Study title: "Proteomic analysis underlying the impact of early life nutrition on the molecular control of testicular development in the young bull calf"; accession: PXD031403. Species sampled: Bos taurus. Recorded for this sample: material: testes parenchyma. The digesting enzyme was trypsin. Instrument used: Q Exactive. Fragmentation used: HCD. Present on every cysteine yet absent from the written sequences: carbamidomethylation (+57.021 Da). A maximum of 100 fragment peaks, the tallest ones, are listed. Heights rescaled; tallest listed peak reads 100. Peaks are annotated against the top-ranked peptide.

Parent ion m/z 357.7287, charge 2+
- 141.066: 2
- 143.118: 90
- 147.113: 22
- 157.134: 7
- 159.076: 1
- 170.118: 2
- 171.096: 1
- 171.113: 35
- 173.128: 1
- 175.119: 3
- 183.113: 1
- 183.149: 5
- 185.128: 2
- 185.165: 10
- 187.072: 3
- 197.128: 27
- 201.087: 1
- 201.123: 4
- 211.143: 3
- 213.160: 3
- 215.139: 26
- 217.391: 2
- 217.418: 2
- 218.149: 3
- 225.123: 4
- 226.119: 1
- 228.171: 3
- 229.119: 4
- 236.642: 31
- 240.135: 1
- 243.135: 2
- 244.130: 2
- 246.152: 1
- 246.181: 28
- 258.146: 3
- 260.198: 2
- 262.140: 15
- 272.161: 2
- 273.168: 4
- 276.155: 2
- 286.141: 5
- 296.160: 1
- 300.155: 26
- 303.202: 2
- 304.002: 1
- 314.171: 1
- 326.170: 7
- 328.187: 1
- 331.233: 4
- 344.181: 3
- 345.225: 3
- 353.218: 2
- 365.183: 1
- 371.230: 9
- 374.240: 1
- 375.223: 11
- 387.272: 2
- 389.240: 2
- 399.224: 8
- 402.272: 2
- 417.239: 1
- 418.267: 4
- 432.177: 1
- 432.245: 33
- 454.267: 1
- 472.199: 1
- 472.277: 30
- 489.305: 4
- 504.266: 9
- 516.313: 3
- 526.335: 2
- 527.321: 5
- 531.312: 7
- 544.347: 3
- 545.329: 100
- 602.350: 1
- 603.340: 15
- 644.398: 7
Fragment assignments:
147.113	y1 +K
246.181	y2 +V
303.202	y3 +G
544.347	y5 +QI
171.113	b2 +AV
228.171	y2-18
527.321	y5-17
143.118	a2
Proposed peptide: AVQIGVK (confidence 0.95)
Mods: none; Elemental formula: C32H59N9O9; Calculated mass: 713.4436 Da; Explained intensity: 28%; Backbone bonds with an ion: 4 of 6; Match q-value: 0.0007; Protein: Deoxyribonuclease TATDN1 (TATDN1, Q148G4); Residues: 39-45; Organism: Bos taurus; Measured neutral mass: 713.443 Da; Residues whose order the peaks leave open: A1-V2, Q3-I4